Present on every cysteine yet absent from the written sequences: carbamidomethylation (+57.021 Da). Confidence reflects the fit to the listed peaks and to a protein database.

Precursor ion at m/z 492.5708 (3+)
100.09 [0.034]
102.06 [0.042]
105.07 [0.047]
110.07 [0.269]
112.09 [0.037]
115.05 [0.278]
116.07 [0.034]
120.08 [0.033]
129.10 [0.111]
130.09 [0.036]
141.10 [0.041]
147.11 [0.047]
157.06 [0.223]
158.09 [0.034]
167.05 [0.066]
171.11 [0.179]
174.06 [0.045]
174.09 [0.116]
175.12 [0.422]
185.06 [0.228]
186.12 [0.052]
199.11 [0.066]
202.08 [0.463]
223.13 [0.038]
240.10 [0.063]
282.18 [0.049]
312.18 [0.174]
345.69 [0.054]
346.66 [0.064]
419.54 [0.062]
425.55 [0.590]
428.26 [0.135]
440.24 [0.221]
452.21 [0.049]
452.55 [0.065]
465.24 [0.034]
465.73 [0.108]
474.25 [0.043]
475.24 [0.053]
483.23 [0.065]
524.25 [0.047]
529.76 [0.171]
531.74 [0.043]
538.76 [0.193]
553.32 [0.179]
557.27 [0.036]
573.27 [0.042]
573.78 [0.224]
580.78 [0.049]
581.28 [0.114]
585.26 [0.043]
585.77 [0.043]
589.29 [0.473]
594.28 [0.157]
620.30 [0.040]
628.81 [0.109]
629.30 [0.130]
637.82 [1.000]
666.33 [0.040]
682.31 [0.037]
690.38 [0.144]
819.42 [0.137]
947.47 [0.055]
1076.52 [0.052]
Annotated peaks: y1 = 175.12; y2 = 312.18; y3 = 440.24; y4 = 553.32; y5 = 690.38; y5(2+) = 345.69; y6 = 819.42; y7 = 947.47; y7(2+) = 474.25; y8 = 1076.52; y8(2+) = 538.76; y9(2+) = 589.29; y10(2+) = 637.82; y10(3+) = 425.55; b2 = 202.08; y1-NH3 = 158.09; y7-H2O(2+) = 465.24; y7-NH3(2+) = 465.73; y8-H2O(2+) = 529.76; y10-H2O(2+) = 628.81; y10-NH3(2+) = 629.30; b2-NH3 = 185.06; a2 = 174.09; int(PT-CO) = 171.11; int(PT) = 199.11; immonium E = 102.06; immonium H = 110.07; immonium R-NH3 = 112.09
Candidates, best first:
- SNPTEQEHLQHR - 99%
Calculated mass: 1474.6913 Da | Precursor mass error: -0.5 ppm | Intensity explained: 69% | Cleavages seen: 10 of 11 | From protein: Metalloreductase STEAP3 (STEAP3, Q658P3) | Taxon: Homo sapiens

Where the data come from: Sample species: Homo sapiens. Sample conditions: method: Q Exactive, LC-MS/MS. The experiment used HCD for fragmentation.